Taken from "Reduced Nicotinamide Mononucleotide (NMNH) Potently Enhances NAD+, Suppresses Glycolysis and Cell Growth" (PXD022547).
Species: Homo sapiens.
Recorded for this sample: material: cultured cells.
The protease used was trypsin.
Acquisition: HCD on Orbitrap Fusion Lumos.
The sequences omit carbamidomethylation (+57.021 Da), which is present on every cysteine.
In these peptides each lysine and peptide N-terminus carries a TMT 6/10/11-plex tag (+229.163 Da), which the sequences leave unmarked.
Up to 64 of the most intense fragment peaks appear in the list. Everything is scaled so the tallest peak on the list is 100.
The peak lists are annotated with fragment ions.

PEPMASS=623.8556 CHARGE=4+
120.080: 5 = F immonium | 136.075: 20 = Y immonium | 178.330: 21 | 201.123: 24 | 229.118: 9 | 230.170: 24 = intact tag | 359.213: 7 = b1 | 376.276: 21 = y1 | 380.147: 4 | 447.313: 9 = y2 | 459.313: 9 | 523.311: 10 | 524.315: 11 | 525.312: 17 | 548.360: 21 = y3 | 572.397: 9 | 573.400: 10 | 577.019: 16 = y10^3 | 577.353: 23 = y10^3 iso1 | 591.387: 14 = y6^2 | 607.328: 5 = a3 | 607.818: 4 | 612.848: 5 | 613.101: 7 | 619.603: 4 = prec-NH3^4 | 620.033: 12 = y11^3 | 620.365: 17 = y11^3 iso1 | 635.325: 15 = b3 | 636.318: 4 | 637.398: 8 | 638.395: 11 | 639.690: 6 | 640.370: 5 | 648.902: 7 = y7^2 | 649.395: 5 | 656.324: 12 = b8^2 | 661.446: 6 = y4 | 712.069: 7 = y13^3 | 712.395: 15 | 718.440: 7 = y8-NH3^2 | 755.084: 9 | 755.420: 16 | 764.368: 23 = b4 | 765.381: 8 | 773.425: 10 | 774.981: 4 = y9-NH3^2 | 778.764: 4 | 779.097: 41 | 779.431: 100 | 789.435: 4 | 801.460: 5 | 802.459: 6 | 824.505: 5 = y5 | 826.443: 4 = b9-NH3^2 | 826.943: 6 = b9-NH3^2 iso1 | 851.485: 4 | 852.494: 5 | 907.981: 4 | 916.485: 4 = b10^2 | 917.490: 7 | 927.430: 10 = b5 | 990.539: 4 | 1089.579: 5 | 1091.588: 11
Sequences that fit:
1) EFEEYIRDKYITAK | 0.99
Calculated mass: 2491.3931 Da
Error: +0.1 ppm
Share of listed intensity explained: 41%
Bond coverage: 11 of 13
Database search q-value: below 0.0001
Precursor neutral mass: 2491.393 Da